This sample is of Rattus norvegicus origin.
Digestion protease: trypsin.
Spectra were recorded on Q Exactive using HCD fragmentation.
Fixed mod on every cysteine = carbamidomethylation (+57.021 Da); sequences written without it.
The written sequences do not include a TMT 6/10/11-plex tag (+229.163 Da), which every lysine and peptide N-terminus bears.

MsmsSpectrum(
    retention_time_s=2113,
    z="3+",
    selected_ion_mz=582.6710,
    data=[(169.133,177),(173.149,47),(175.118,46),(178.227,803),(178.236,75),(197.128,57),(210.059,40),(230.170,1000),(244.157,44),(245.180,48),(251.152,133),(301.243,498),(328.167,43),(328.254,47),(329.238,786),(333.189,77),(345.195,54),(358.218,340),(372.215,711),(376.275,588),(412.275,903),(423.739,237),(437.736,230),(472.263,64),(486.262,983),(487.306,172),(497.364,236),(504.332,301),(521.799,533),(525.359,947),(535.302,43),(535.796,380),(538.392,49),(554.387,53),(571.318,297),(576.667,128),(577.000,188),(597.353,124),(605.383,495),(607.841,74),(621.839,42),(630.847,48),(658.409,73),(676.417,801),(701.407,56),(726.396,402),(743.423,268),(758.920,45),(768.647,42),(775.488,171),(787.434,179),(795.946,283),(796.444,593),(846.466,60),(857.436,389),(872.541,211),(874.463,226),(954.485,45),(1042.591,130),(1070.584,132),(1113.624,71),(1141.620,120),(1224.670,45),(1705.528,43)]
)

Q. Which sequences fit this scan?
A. DRIEMPVATQK
Estimated confidence: 0.99
Close rivals: none

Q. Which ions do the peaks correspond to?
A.
y(1) 376.275
y(2) 504.332
y(3) 605.383
y(4) 676.417
y(5) 775.488
y(6) 872.541
y(10)^2 701.407
b(1) 345.195
b(2)^2 251.152
b(4) 743.423
b(4)^2 372.215
b(5) 874.463
b(5)^2 437.736
b(6)^2 486.262
b(7) 1070.584
b(7)^2 535.796
b(8) 1141.620
b(8)^2 571.318
b(9)^2 621.839
y(2)-NH3 487.306
y(2)-NH3^2 244.157
y(4)-H2O 658.409
b(3)-NH3 597.353
b(4)-NH3 726.396
b(5)-NH3 857.436
b(6)-NH3 954.485
a(5) 846.466
a(7) 1042.591
a(8) 1113.624
parent-H2O^3 576.667
parent-NH3^3 577.000
internal PV-CO 169.133
internal PV 197.128
internal MPV 328.167
whole tag 230.170

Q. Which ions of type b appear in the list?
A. b1, b2, b4, b5, b6, b7, b8 and b9.

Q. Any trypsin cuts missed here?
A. 1, C-terminal to R2.

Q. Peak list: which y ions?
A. y1, y2, y3, y4, y5, y6 and y10.